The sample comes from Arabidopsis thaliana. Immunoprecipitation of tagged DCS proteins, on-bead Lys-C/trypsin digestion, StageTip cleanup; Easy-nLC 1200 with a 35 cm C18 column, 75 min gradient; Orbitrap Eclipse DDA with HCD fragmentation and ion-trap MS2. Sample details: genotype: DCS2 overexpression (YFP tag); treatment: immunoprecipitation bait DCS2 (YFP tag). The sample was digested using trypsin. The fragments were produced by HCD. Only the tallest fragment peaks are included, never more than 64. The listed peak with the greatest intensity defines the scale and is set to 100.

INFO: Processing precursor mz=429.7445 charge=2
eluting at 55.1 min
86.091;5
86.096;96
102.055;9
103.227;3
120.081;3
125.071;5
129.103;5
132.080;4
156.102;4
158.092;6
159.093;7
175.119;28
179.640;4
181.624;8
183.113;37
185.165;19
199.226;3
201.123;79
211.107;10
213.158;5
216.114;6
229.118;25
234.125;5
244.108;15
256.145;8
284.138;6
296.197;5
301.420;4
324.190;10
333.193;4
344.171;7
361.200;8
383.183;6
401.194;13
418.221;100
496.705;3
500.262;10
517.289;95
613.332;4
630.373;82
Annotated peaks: 175.12 -> y1 +R, 361.20 -> y2 +W, 418.22 -> y3 +G, 517.29 -> y4 +V, 630.37 -> y5 +I, 229.12 -> b2 +EV, 158.09 -> y1-NH3, 344.17 -> y2-NH3, 401.19 -> y3-NH3, 500.26 -> y4-NH3, 211.11 -> b2-H2O, 324.19 -> b3-H2O, 102.06 -> a1, 201.12 -> a2, 185.17 -> internal-VI-CO, 213.16 -> internal-VI, 216.11 -> internal-GW-CO, 244.11 -> internal-GW, 86.10 -> immonium L/I, 159.09 -> immonium W
Candidates:
* EVIVGWR, probability 99%
Calculated mass: 857.4759 Da | Backbone bonds with an ion: 5 of 6 | Specificity: one end was not made by the enzyme